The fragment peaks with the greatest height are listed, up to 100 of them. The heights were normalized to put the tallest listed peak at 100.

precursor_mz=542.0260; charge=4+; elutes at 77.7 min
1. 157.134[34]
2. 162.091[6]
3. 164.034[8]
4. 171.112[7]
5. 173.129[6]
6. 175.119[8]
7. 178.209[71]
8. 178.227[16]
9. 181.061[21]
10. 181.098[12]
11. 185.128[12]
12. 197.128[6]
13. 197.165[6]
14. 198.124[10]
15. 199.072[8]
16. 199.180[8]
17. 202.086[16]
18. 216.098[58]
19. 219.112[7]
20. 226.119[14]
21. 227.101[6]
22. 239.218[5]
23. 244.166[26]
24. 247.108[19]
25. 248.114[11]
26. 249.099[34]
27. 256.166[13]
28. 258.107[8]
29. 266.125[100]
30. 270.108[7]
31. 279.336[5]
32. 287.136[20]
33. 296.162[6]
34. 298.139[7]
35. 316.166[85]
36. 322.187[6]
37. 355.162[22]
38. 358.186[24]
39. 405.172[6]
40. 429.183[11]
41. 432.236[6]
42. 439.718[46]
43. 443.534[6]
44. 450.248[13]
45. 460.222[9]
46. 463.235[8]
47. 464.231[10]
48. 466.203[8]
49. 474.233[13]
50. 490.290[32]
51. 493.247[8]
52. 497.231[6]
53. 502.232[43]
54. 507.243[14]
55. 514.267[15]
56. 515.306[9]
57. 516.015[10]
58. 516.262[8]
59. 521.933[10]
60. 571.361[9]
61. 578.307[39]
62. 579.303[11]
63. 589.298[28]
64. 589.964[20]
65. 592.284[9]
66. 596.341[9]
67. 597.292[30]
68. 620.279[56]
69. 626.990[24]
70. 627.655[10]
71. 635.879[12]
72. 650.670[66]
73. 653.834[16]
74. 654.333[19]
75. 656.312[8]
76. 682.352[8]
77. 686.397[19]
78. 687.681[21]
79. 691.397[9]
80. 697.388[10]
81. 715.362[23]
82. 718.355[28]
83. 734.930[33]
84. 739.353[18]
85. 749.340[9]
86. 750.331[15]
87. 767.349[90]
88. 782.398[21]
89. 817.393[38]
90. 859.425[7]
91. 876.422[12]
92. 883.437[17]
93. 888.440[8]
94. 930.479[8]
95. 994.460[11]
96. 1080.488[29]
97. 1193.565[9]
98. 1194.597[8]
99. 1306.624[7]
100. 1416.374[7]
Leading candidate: SQAIAMKEIISDYHQQFR (0.99)
Mods: none | Chemical formula: C95H149N27O29S | Mass error: +0.6 ppm | Intensity explained: 32% | Bonds covered: 15 of 17 | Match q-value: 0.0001 | Order not shown by the fragments: S1-Q2, A5-M6
Fragment ions:
175.119 → y1
199.072 → b2-NH3
216.098 → b2
256.166 → AIA internal
270.108 → b3-NH3
287.136 → b3
322.187 → y2
358.186 → y5 2+
432.236 → y3-H2O
439.718 → y6 2+
450.248 → y3
460.222 → AMKE internal
497.231 → y7 2+
521.933 → y12 3+
578.307 → y4
589.298 → y14 3+
597.292 → y9 2+
626.990 → y15 3+
650.670 → y16 3+
653.834 → y10 2+
654.333 → y10 2+ isotope
715.362 → y5
718.355 → y11 2+
782.398 → y12 2+
859.425 → b8
883.437 → y14 2+
1080.488 → y8
1193.565 → y9

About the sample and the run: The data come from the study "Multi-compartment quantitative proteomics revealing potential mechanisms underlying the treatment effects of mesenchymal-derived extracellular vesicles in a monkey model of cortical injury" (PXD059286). Sample species: Macaca mulatta. Sample details: material: depleted plasma; health: cortical injury of primary motor cortex; time: 14 days after injury (before second infusion). The sample was digested using trypsin. Instrument used: Orbitrap Fusion Lumos. Fragmentation used: HCD.